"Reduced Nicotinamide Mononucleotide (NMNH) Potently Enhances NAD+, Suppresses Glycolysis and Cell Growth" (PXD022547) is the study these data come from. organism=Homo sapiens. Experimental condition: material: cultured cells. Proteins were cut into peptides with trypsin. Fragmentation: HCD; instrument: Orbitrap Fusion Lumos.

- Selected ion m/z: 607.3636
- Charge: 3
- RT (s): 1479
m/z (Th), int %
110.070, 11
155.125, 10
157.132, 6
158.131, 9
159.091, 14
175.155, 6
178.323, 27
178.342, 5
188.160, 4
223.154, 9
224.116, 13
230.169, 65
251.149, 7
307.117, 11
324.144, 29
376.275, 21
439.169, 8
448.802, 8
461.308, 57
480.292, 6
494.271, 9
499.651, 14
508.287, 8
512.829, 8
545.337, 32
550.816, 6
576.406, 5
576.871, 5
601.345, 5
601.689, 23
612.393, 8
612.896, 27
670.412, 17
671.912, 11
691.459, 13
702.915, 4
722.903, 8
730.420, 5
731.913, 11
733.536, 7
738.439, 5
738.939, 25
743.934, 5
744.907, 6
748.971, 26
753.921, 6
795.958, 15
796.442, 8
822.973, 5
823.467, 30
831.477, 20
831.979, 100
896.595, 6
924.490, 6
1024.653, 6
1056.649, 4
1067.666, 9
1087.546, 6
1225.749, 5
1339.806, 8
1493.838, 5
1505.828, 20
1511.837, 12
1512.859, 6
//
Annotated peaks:
110.070 imm(H)
159.091 imm(W)
230.169 intact tag
324.144 b2
376.275 y1
439.169 b3
448.802 y3²⁺
461.308 y5³⁺
499.651 y6³⁺
512.829 y4²⁺
545.337 y7³⁺
601.345 internal DK[TMT6plex]Q
601.689 p-NH3³⁺
691.459 y5²⁺
722.903 b7²⁺
733.536 y2
748.971 y6²⁺
896.595 y3
924.490 b5
1024.653 y4
1087.546 b6
Leading candidate: WHDK[TMT6plex]QYK[TMT6plex]K[TMT6plex]
Confidence: confident, 99%
Competing matches: -
Modifications: a TMT 6/10/11-plex tag on K4, a TMT 6/10/11-plex tag on K7 and a TMT 6/10/11-plex tag on K8
Calculated mass: 1819.0713 Da
Error: -1.3 ppm
Cleavages seen: 7 of 7
Protein match: Small ribosomal subunit protein uS12 (RPS23, P62266)
Protein positions: 22-29
Order not shown by the fragments: none